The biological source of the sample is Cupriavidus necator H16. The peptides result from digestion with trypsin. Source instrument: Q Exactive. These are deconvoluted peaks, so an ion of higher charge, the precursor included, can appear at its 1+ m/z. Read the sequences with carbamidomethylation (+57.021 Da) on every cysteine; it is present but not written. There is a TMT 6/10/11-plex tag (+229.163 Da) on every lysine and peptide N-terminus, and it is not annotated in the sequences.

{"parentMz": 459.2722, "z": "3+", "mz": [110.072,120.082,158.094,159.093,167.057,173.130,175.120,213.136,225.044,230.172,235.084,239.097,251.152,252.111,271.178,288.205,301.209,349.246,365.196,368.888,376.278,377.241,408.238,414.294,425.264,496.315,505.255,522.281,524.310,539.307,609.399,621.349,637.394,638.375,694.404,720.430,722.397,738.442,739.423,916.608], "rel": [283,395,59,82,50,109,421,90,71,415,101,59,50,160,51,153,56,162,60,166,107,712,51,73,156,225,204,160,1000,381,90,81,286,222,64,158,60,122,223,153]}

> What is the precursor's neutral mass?
The value is 1374.795 Da, the product of (m/z − 1.00728) and 3.

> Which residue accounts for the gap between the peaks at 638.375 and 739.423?
Gap 101.048: threonine (T), residue mass 101.048.

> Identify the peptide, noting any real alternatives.
- FFITVNHLR: 99%

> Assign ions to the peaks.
[(175.12, "y1"), (288.21, "y2"), (425.26, "y3"), (213.14, "y3(2+)"), (539.31, "y4"), (638.38, "y5"), (739.42, "y6"), (377.24, "b1"), (524.31, "b2"), (637.39, "b3"), (738.44, "b4"), (158.09, "y1-17"), (271.18, "y2-17"), (408.24, "y3-17"), (522.28, "y4-17"), (621.35, "y5-17"), (722.40, "y6-17"), (720.43, "b4-18"), (349.25, "a1"), (496.32, "a2"), (609.40, "a3"), (251.15, "internal-HL"), (252.11, "internal-NH"), (365.20, "internal-NHL"), (110.07, "imm. H"), (120.08, "imm. F"), (230.17, "intact tag")]

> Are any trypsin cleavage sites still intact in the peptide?
Missed cleavages: none.